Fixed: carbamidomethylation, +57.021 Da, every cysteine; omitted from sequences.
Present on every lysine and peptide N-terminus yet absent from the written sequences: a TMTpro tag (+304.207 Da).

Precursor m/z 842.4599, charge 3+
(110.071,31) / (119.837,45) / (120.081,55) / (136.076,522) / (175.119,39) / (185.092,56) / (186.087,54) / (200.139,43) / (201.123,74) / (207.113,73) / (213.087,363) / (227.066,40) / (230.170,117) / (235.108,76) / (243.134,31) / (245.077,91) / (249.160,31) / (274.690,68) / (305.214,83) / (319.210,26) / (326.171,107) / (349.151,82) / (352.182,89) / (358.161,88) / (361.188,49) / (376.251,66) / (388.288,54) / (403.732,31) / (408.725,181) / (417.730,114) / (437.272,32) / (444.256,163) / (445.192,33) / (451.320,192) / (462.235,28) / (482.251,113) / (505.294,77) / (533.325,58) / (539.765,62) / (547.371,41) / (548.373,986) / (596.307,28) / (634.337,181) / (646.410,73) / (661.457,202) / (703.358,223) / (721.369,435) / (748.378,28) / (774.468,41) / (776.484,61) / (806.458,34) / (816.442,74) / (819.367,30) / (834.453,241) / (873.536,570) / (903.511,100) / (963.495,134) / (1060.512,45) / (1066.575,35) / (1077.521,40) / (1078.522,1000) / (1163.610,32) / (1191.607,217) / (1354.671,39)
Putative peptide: AEESIEDIYANIPDLPK, probability 99%
Chemical formula: C101[13C]14H183N21[15N]4O37
Theoretical neutral mass: 2524.3558 Da
Intensity explained: 80%
From protein: Palmdelphin (PALMD, Q9NP74)
Taxon: Homo sapiens
Residues whose order the peaks leave open: A10-I12
What each peak is:
136.076 → imm. Y
185.092 → int. PD-CO
186.087 → int. AN
201.123 → int. SI
207.113 → int. YA-CO
213.087 → int. PD
227.066 → int. ED-H2O
235.108 → int. YA
243.134 → int. IE
245.077 → int. ED
274.690 → y2++
305.214 → tag ion
326.171 → int. IPD
349.151 → int. YAN
358.161 → int. IED
376.251 → b1
437.272 → y5++
445.192 → int. SIED
451.320 → y1
462.235 → int. IYAN
505.294 → b2
548.373 → y2
634.337 → b3
661.457 → y3
703.358 → b4-H2O
721.369 → b4
776.484 → y4
806.458 → a5
816.442 → b5-H2O
834.453 → b5
873.536 → y5
963.495 → b6
1060.512 → b7-H2O
1078.522 → b7
1163.610 → a8
1191.607 → b8
1354.671 → b9
Apparently also in the isolation window: EVLQEYIAGADTIMEDPATR, 3+, precursor 842.76. Ions: y1 175.119, y4 444.256, b2 533.325, b3 646.410, b4 774.468, y7 819.367, b5 903.511, b6 1066.575

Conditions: Biological source: Homo sapiens. The proteins underwent trypsin digestion. MS/MS on Orbitrap Exploris 480, fragmentation by HCD.